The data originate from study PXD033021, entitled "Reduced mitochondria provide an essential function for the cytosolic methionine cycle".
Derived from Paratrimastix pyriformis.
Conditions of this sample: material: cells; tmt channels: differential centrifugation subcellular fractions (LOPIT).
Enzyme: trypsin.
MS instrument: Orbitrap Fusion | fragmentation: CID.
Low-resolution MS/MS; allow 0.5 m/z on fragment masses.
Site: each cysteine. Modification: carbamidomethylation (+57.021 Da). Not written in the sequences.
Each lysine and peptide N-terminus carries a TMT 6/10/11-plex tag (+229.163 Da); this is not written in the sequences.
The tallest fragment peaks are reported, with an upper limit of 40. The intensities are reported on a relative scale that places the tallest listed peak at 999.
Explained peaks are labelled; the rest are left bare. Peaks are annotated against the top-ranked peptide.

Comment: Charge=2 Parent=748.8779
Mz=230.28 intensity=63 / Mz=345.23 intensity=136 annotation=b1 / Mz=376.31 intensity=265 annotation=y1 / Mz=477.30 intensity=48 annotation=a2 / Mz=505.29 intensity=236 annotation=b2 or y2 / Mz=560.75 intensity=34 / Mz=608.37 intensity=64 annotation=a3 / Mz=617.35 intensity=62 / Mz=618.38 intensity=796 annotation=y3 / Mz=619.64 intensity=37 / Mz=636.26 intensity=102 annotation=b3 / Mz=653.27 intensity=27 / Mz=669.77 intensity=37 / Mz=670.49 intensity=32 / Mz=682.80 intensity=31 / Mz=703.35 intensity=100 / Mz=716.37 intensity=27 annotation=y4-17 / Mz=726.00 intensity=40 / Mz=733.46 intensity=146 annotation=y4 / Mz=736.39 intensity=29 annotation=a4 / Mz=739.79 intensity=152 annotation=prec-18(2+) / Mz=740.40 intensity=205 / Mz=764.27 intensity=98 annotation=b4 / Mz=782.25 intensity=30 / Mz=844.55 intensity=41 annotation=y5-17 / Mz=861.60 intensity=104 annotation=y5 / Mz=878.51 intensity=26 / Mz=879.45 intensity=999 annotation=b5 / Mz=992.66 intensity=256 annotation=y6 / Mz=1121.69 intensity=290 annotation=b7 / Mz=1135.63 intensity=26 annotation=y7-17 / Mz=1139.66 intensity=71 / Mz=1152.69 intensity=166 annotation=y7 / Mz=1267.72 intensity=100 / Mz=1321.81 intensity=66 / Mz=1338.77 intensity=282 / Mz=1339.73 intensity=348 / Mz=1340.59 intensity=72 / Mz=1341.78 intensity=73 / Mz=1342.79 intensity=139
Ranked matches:
  DCMQDIEK - 99%
Modified residues: only the fixed ones
Theoretical neutral mass: 1495.7416 Da
Error: -0.3 ppm
Share of listed intensity explained: 68%
Bond coverage: 6 of 7
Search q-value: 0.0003
Source protein: Syntaxin of plants SYP7 (PAPYR_77, A0ABQ8UWP0)
Protein positions: 86-93
Taxon: Paratrimastix pyriformis
Order not fixed by the main ion series: I6-E7